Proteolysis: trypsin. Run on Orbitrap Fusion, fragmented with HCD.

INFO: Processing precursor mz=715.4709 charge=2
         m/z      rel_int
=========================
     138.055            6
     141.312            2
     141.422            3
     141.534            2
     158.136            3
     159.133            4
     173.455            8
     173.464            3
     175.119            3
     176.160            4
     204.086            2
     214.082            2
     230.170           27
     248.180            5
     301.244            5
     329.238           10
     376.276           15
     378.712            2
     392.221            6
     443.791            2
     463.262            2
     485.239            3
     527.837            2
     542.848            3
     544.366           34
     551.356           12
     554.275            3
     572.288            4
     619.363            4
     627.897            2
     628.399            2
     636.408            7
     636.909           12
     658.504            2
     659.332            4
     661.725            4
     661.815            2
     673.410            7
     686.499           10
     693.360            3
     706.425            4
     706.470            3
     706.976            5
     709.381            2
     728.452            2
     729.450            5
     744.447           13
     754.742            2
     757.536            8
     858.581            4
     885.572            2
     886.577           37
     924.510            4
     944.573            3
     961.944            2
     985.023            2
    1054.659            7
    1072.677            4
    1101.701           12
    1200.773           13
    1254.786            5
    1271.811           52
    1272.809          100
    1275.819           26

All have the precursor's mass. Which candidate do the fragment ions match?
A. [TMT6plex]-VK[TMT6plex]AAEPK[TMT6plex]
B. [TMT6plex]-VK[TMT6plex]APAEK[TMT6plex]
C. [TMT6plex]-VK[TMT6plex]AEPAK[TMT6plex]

[TMT6plex]-VK[TMT6plex]AEPAK[TMT6plex], labeled C.

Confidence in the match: 98%
Annotation: y1 +K[TMT6plex] at 376.276 | y3 +PA at 544.366 | y4 +E at 673.410 | y5 +A at 744.447 | y6 +K[TMT6plex] at 1101.701 | y6^2+ at 551.356 | b1 +[TMT6plex]-V at 329.238 | b2 +K[TMT6plex] at 686.499 | b3 +A at 757.536 | b4 +E at 886.577 | b4^2+ at 443.791 | b6 +PA at 1054.659 | b6^2+ at 527.837 | y6-NH3^2+ at 542.848 | a1 at 301.244 | a2 at 658.504 | a4 at 858.581 | prec-H2O^2+ at 706.470 | cleaved tag at 230.170